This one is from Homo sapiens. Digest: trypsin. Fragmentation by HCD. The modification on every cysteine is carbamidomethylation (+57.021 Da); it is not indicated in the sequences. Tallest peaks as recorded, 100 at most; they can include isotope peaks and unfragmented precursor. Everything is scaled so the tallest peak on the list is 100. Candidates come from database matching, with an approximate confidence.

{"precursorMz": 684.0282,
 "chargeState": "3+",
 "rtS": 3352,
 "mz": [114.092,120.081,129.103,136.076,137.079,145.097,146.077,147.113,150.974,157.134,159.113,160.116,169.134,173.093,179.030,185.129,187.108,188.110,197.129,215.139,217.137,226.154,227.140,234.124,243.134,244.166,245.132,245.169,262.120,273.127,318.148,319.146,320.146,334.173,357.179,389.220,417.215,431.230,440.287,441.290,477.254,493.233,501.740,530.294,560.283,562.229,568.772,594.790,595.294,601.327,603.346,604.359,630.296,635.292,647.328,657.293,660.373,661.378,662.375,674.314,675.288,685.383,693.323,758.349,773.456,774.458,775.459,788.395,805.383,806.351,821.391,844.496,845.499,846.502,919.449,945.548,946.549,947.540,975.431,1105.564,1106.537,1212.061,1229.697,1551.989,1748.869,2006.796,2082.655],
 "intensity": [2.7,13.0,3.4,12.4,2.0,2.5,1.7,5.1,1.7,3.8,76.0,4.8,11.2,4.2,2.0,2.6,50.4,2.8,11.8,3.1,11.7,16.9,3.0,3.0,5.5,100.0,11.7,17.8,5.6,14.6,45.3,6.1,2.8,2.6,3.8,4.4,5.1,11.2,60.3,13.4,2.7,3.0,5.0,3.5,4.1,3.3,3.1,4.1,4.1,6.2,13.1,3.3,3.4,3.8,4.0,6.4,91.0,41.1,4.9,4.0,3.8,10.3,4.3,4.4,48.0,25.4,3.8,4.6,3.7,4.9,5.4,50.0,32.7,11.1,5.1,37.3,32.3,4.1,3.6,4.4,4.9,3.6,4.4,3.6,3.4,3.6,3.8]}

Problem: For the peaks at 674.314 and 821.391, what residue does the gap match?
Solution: The two peaks differ by 147.077; this matches phenylalanine (F), residue mass 147.068.

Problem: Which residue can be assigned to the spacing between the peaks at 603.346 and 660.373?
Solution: A residue mass of 57.021, that of glycine (G), matches the observed gap of 57.027.

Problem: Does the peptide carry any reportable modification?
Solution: No, none to report.

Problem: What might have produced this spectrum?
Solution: SVMLENFGNLTALGYPVPK, 99%

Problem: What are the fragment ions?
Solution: 147.113 [y1], 244.166 [y2], 440.287 [y4], 603.346 [y5], 660.373 [y6], 773.456 [y7], 844.496 [y8], 945.548 [y9], 1229.697 [y12], 187.108 [b2], 318.148 [b3], 431.230 [b4], 560.283 [b5], 674.314 [b6], 821.391 [b7], 129.103 [y1-H2O], 226.154 [y2-H2O], 227.140 [y2-NH3], 657.293 [b6-NH3], 975.431 [b9-NH3], 159.113 [a2], 145.097 [TA-CO internal], 157.134 [AL-CO internal], 169.134 [PV-CO internal], 173.093 [TA internal], 185.129 [AL internal], 197.129 [PV internal], 215.139 [LT internal], 217.137 [ML-CO internal], 234.124 [NF-CO internal], 243.134 [LE internal], 245.132 [ML internal], 262.120 [NF internal], 357.179 [LEN internal], 417.215 [GYPV internal], 120.081 [imm. F], 136.076 [imm. Y], 137.079 [imm. Y+i], 160.116 [a2+i], 188.110 [b2+i], 245.169 [y2+i], 441.290 [y4+i], 661.378 [y6+i], 662.375 [y6+2i], 774.458 [y7+i], 775.459 [y7+2i], 845.499 [y8+i], 846.502 [y8+2i], 946.549 [y9+i]

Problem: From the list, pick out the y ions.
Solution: y1, y2, y4, y5, y6, y7, y8, y9 and y12.

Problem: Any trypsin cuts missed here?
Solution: Zero missed sites.

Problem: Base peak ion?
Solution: m/z 244.166: y2, the last 2 residues (PK), charge 1+.